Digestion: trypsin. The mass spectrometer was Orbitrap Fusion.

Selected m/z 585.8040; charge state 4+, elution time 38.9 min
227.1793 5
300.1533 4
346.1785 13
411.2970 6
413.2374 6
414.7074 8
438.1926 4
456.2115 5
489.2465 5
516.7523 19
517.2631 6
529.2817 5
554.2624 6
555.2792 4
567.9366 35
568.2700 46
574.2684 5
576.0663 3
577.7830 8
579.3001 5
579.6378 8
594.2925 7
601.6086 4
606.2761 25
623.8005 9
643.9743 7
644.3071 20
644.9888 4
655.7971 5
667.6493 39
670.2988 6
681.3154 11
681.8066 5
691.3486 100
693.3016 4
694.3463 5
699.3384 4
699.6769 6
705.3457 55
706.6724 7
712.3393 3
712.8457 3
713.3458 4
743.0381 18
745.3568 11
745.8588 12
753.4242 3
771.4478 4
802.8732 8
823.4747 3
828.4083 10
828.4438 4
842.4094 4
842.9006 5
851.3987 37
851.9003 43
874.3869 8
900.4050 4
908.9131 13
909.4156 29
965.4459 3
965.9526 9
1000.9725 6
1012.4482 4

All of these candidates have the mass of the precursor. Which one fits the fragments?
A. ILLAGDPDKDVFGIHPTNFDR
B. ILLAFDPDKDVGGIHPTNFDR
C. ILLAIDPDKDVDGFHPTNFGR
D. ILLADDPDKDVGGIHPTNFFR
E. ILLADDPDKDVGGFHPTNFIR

ILLAIDPDKDVDGFHPTNFGR, listed as C. Looking at matched b and y ions, we get 8 for A, 8 for B, 22 for C, 8 for D and 8 for E.

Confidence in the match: 0.99
Labelled peaks: [(300.15, "int AID"), (346.18, "y6++"), (411.30, "b4+"), (413.24, "int LAID"), (414.71, "y7++"), (516.75, "y9++"), (555.28, "int PDKDV"), (567.94, "y15+++"), (568.27, "y15+++ M+1"), (574.27, "y10++"), (594.29, "y5+"), (606.28, "y16+++"), (623.80, "y11++"), (643.97, "y17+++"), (667.65, "y18+++"), (670.30, "int PDKDVD"), (681.32, "y12++"), (691.35, "y6+"), (705.35, "y19+++"), (743.04, "y20+++"), (745.36, "y13++"), (745.86, "y13++ M+1"), (802.87, "y14++"), (828.41, "y7+"), (851.40, "y15++"), (851.90, "y15++ M+1"), (900.41, "y16-NH3++"), (908.91, "y16++"), (965.45, "y17++"), (1000.97, "y18++")]